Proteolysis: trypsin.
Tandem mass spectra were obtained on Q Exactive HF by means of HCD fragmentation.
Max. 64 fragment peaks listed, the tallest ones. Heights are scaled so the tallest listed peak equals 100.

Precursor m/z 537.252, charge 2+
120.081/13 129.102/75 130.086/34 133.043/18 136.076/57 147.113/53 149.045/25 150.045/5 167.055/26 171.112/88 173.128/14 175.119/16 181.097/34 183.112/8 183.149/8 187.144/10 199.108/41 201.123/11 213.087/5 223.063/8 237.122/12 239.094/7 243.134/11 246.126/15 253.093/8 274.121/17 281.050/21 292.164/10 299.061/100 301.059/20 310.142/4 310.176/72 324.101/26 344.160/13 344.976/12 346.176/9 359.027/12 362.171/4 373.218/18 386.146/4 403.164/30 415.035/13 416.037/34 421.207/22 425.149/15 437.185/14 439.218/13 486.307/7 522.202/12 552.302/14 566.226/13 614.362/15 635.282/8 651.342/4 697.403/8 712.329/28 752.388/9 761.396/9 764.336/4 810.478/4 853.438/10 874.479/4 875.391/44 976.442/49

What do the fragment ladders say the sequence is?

The precursor m/z of 537.252 at charge 2+ translates to a neutral mass of 1072.489 Da.

y series, C-terminal end first, starting from the mass of water plus a proton (19.018):
y1 147.113: +128.095 = K
y2 310.176: +163.063 = Y
y3 439.218: +129.042 = E
y4 552.302: +113.084 = L/I
y5 712.329: +160.027 = C(+57.02)
y6 875.391: +163.062 = Y
y7 976.442: +101.051 = T
Difference between MH+ and the last y ion: 97.05 = P

b ladder (N-terminus first), start = proton (1.007):
b2 199.108: +198.101 = tentatively P + T, order unknown
b3 362.171: +163.063 = Y
b4 522.202: +160.031 = C(+57.02)
b5 635.282: +113.080 = L/I
Last b ion to whole peptide (MH+, less water): 420.20 = an unresolved gap

Calculated mass 1072.490 Da; matched peptide PTYC[Carbamidomethyl]LEYK. Caveat: nothing in these steps tells L from I.

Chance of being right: 0.99
Explained peaks:
y1-H2O 129.102
y1-NH3 130.086
immonium C(cam) 133.043
immonium Y 136.076
y1 147.113
a2 171.112
b2-H2O 181.097
b2 199.108
int. LE 243.134
int. C[Carbamidomethyl]L-CO 246.126
int. C[Carbamidomethyl]L 274.121
y2-H2O 292.164
y2 310.176
int. YC[Carbamidomethyl] 324.101
b3-H2O 344.160
b3 362.171
int. C[Carbamidomethyl]LE 403.164
y3-H2O 421.207
int. TYC[Carbamidomethyl] 425.149
int. YC[Carbamidomethyl]L 437.185
y3 439.218
b4 522.202
y4 552.302
int. YC[Carbamidomethyl]LE 566.226
b5 635.282
y5 712.329
y6 875.391
y7 976.442